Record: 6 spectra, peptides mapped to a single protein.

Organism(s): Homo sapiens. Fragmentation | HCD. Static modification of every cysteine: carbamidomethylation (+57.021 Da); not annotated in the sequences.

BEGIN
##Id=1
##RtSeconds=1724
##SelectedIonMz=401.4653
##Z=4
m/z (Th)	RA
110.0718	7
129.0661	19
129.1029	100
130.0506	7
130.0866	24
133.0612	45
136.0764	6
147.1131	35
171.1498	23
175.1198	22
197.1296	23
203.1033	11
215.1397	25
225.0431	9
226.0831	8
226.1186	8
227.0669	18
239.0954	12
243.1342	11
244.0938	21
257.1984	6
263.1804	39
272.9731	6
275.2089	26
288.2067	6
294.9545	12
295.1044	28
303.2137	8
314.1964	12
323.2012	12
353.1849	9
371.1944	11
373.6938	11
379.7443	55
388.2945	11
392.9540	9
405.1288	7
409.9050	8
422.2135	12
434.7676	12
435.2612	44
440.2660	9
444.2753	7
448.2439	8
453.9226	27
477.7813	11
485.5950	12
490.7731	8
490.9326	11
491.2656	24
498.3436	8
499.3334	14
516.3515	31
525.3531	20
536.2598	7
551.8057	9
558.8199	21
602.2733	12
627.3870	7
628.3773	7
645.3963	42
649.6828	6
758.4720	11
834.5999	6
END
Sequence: DQDKTEQLEQLKK
Certainty: confident
What each peak is: 129.1029 is y1-H2O, 130.0866 is y1-NH3, 147.1131 is y1, 226.0831 is b2-H2O, 227.0669 is b2-NH3, 244.0938 is b2, 257.1984 is y2-H2O, 275.2089 is y2, 314.1964 is y5-H2O(2+), 323.2012 is y5(2+), 353.1849 is internal-EQL-H2O, 371.1944 is internal-EQL, 379.7443 is y6(2+), 388.2945 is y3, 434.7676 is y7-H2O(2+), 435.2612 is y7-NH3(2+), 453.9226 is y11(3+), 498.3436 is y4-H2O, 516.3515 is y4, 558.8199 is y9(2+), 627.3870 is y5-H2O, 645.3963 is y5, 758.4720 is y6

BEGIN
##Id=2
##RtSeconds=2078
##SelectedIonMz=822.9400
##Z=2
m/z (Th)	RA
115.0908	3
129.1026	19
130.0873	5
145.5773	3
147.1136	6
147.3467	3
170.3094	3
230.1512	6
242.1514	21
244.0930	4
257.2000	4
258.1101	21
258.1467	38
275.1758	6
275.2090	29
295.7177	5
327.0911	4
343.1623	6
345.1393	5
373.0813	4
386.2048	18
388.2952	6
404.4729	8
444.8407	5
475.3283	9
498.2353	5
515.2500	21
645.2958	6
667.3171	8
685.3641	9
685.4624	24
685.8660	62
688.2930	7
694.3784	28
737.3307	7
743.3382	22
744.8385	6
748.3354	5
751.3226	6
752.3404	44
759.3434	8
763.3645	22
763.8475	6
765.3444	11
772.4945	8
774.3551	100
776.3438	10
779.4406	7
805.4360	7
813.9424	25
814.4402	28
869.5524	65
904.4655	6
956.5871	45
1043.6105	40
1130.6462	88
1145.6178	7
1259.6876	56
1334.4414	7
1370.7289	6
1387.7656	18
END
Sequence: SGIQESSSPSPLSIKK
Certainty: probable
What each peak is: 129.1026 is y1-H2O, 130.0873 is y1-NH3, 147.1136 is y1, 230.1512 is a3, 242.1514 is internal-IQ, 257.2000 is y2-H2O, 258.1101 is internal-QE, 258.1467 is b3, 275.2090 is y2, 345.1393 is internal-QES, 386.2048 is b4, 388.2952 is y3, 475.3283 is y4, 515.2500 is b5, 685.3641 is y13-H2O(2+), 685.4624 is y6, 685.8660 is y13-NH3(2+), 694.3784 is y13(2+), 772.4945 is y7, 776.3438 is b8, 779.4406 is y15(2+), 813.9424 is precursor-H2O(2+), 814.4402 is precursor-NH3(2+), 869.5524 is y8, 956.5871 is y9, 1043.6105 is y10, 1130.6462 is y11, 1259.6876 is y12, 1370.7289 is y13-NH3, 1387.7656 is y13

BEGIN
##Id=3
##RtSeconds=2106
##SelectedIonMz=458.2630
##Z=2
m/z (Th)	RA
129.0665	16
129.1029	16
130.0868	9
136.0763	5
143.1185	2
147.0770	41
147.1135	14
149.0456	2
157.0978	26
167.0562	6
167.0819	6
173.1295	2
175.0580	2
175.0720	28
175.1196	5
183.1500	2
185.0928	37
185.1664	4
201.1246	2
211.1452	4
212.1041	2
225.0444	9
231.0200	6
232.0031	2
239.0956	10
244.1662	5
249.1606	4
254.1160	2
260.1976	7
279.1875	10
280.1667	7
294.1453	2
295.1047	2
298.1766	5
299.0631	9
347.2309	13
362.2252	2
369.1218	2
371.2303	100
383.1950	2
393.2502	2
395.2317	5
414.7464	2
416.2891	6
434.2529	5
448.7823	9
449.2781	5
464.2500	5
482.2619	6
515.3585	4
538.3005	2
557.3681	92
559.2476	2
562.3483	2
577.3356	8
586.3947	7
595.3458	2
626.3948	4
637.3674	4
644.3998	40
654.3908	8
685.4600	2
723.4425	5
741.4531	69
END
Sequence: SSPSPLSIK
Certainty: confident
What each peak is: 129.1029 is y1-H2O, 130.0868 is y1-NH3, 147.0770 is a2, 147.1135 is y1, 157.0978 is internal-SP-CO, 167.0819 is internal-SP-H2O, 173.1295 is internal-LS-CO, 175.0720 is b2, 183.1500 is internal-PL-CO, 185.0928 is internal-SP, 201.1246 is internal-LS, 211.1452 is internal-PL, 254.1160 is b3-H2O, 260.1976 is y2, 279.1875 is y5(2+), 280.1667 is internal-SPL-H2O, 298.1766 is internal-SPL, 347.2309 is y3, 362.2252 is y7-H2O(2+), 371.2303 is y7(2+), 395.2317 is internal-PSPL, 414.7464 is y8(2+), 482.2619 is internal-PSPLS, 557.3681 is y5, 595.3458 is internal-PSPLSI, 626.3948 is y6-H2O, 644.3998 is y6, 723.4425 is y7-H2O, 741.4531 is y7

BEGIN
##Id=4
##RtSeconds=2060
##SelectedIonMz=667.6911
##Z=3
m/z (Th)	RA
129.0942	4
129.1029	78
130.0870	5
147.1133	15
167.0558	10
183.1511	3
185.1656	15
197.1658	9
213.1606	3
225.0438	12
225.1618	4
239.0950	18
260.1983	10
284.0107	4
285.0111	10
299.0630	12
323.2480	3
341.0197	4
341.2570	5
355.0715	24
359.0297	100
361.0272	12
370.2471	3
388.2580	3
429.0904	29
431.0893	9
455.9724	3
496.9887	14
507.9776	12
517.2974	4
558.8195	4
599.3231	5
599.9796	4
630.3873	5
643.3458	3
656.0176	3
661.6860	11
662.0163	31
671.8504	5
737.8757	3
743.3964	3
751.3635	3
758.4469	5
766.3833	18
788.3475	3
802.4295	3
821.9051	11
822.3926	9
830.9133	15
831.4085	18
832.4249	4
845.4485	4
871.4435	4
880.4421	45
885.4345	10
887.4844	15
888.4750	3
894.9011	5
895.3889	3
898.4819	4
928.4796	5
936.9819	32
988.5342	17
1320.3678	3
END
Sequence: KLVQ[Deamidated]GDQDKTEQLEQLK
Certainty: confident
What each peak is: 129.1029 is y1-H2O, 130.0870 is y1-NH3, 147.1133 is y1, 225.1618 is b2-NH3, 260.1983 is y2, 323.2480 is b3-H2O, 341.2570 is b3, 370.2471 is y3-H2O, 388.2580 is y3, 517.2974 is y4, 558.8195 is y9(2+), 630.3873 is y5, 661.6860 is precursor-H2O(3+), 662.0163 is precursor-NH3(3+), 671.8504 is y11-NH3(2+), 737.8757 is y12(2+), 758.4469 is y6, 766.3833 is y13(2+), 821.9051 is y14-H2O(2+), 822.3926 is y14-NH3(2+), 830.9133 is y14(2+), 831.4085 is y14(2+) 13C, 871.4435 is b15(2+), 880.4421 is y15(2+), 885.4345 is b8, 887.4844 is y7, 928.4796 is y16-NH3(2+), 936.9819 is y16(2+), 988.5342 is y8

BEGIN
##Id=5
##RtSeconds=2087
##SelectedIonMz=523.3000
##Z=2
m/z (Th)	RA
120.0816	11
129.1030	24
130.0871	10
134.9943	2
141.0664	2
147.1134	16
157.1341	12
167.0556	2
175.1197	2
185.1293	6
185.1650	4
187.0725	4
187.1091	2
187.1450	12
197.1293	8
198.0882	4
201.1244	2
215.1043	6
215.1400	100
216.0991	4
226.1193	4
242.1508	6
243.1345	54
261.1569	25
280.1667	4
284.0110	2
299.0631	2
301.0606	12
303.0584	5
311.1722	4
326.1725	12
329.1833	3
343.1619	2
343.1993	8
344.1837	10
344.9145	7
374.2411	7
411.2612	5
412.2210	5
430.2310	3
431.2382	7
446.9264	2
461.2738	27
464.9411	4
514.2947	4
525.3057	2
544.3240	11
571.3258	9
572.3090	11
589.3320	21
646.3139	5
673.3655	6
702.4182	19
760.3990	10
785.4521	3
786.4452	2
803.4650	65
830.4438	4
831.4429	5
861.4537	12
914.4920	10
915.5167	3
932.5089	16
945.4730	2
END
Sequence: LETLQSINK
Certainty: confident
What each peak is: 129.1030 is y1-H2O, 130.0871 is y1-NH3, 147.1134 is y1, 198.0882 is internal-QS-H2O, 201.1244 is internal-SI, 215.1400 is a2, 216.0991 is internal-QS, 242.1508 is internal-LQ, 243.1345 is b2, 261.1569 is y2, 311.1722 is internal-LQS-H2O, 326.1725 is b3-H2O, 329.1833 is internal-LQS, 343.1993 is y6-NH3(2+), 344.1837 is b3, 374.2411 is y3, 430.2310 is internal-TLQS, 461.2738 is y4, 514.2947 is precursor-H2O(2+), 571.3258 is y5-H2O, 572.3090 is y5-NH3, 589.3320 is y5, 702.4182 is y6, 786.4452 is y7-NH3, 803.4650 is y7, 914.4920 is y8-H2O, 932.5089 is y8

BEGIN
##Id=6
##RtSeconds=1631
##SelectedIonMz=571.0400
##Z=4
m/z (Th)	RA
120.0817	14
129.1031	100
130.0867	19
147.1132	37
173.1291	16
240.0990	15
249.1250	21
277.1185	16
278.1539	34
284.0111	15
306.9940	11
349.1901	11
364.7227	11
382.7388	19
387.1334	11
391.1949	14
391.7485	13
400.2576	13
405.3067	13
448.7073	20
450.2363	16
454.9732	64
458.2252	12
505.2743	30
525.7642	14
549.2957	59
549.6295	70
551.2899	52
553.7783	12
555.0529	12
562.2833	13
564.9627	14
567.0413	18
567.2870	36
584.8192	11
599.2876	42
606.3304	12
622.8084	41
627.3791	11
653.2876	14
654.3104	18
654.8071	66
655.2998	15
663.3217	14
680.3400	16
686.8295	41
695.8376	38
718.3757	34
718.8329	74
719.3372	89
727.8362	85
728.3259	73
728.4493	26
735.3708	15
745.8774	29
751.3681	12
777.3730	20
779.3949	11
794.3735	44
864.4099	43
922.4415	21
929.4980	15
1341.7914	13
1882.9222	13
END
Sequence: KKLEQTVEQM[Oxidation]KQNETTAMK
Certainty: probable
What each peak is: 129.1031 is b2(2+), 130.0867 is y1-NH3, 147.1132 is y1, 278.1539 is y2, 349.1901 is y3, 364.7227 is b6(2+), 450.2363 is y4, 458.2252 is internal-EQTV, 525.7642 is y9(2+), 551.2899 is y5, 567.2870 is y10-CH4SO(2+), 599.2876 is y10(2+), 627.3791 is b5, 654.3104 is y11-H2O(2+), 654.8071 is y11-NH3(2+), 663.3217 is y11(2+), 680.3400 is y6, 695.8376 is y12-CH4SO(2+), 718.8329 is y12-H2O(2+), 719.3372 is y12-H2O(2+) 13C, 727.8362 is y12(2+), 777.3730 is y13(2+), 794.3735 is y7, 922.4415 is y8

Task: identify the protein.
Calcium-binding and coiled-coil domain-containing protein 2 (CALCOCO2, Q13137).

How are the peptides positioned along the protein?
LETLQSINK (184-192), KLVQGDQDKTEQLEQLK (246-262), DQDKTEQLEQLKK (251-263), KKLEQTVEQMKQNETTAMK (280-298), SGIQESSSPSPLSIKK (381-396), SSPSPLSIK (387-395).

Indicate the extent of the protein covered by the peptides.
Coverage = 62/446 residues = 14%.